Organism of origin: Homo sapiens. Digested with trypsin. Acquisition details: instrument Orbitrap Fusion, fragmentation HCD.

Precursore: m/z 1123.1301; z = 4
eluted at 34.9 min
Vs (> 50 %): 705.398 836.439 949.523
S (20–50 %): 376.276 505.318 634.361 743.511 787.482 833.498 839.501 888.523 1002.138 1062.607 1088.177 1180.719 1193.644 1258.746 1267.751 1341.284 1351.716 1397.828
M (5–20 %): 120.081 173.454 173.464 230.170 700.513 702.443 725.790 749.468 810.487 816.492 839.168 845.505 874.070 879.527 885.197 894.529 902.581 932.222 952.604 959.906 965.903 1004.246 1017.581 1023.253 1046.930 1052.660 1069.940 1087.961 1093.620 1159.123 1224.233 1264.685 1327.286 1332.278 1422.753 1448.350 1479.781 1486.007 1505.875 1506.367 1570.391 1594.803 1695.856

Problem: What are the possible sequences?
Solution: (tmt)-LK(tmt)PAFIK(tmt)PYGTVTAANSSFLTDGASAMLIMAEEK(tmt), very high, 98%

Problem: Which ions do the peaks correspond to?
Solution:
y5 836.439
y6 949.523
y4 705.398
y3 634.361
y7 1062.607
b7^2+ 743.511
b19^2+ 1341.284
y8 1193.644
y2 505.318
y1 376.276
b18^2+ 1267.751
b20^2+ 1397.828
b14^2+ 1088.177
b16^2+ 1180.719
b16^3+ 787.482
y10 1351.716
b12^2+ 1002.138
b18-H2O^2+ 1258.746
b13^2+ 1052.660
b15^3+ 749.468
b17^3+ 816.492
b17^2+ 1224.233
y9 1264.685
b23^3+ 1023.253
b18^3+ 845.505
b22^2+ iso1 1506.367
b20^3+ 932.222
b22^3+ 1004.246
tag ion 230.170
b2 700.513
b24^3+ 1046.930
imm. F 120.081
b19-H2O^2+ 1332.278
b21^3+ 965.903
y12 1479.781
b21^2+ 1448.350
b19^3+ 894.529
b11^2+ 952.604
b22^2+ 1505.875
b7 1486.007
y14 1695.856
y13 1594.803
b14^3+ 725.790
y11 1422.753

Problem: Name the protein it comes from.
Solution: Trifunctional enzyme subunit beta, mitochondrial (HADHB, P55084), residues 292 to 325.